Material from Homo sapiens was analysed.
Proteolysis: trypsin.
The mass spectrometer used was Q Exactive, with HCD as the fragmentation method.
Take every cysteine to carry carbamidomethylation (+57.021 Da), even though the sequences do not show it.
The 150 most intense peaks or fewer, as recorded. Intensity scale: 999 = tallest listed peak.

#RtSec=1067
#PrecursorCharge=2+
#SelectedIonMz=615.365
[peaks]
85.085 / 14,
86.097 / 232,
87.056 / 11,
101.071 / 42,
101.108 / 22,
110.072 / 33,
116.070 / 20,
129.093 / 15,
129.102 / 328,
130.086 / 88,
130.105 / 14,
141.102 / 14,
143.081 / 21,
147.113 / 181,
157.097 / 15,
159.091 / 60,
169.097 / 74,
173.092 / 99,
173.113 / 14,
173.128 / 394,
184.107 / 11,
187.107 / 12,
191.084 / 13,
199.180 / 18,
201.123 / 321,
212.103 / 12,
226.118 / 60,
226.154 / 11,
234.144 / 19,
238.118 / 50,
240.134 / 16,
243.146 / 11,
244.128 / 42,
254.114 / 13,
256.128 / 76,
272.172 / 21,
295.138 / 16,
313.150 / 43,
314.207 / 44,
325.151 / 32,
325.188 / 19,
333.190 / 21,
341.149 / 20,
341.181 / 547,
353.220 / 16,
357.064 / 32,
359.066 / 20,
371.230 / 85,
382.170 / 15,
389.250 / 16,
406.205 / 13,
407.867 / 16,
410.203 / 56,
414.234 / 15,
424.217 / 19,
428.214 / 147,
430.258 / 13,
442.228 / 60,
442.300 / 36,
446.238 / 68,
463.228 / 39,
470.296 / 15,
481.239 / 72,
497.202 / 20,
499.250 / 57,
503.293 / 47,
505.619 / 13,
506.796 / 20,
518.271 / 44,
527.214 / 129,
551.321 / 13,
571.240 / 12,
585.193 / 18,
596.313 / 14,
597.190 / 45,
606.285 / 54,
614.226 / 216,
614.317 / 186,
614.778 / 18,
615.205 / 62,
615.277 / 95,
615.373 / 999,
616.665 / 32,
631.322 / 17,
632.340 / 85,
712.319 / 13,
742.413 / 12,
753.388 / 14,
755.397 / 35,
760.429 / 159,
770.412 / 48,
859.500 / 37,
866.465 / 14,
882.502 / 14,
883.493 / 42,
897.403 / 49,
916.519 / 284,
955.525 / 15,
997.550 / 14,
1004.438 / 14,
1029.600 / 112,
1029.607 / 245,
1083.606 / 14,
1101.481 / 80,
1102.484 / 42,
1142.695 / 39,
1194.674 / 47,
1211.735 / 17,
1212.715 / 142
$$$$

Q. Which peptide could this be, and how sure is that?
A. SLLGVKENNKK (confidence 99%)

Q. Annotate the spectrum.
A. 147.113 y1, 389.250 y3, 503.293 y4, 632.340 y5, 760.429 y6, 859.500 y7, 430.258 y7++, 916.519 y8, 1029.607 y9, 1142.695 y10, 201.123 b2, 314.207 b3, 371.230 b4, 470.296 b5, 955.525 b9, 1083.606 b10, 129.102 y1-H2O, 130.086 y1-NH3, 742.413 y6-H2O, 506.796 y9-NH3++, 353.220 b4-H2O, 173.128 a2, 442.300 a5, 414.234 int. GVKE, 86.097 immonium L/I, 87.056 immonium N, 101.108 immonium K, 130.105 y1-H2O isotope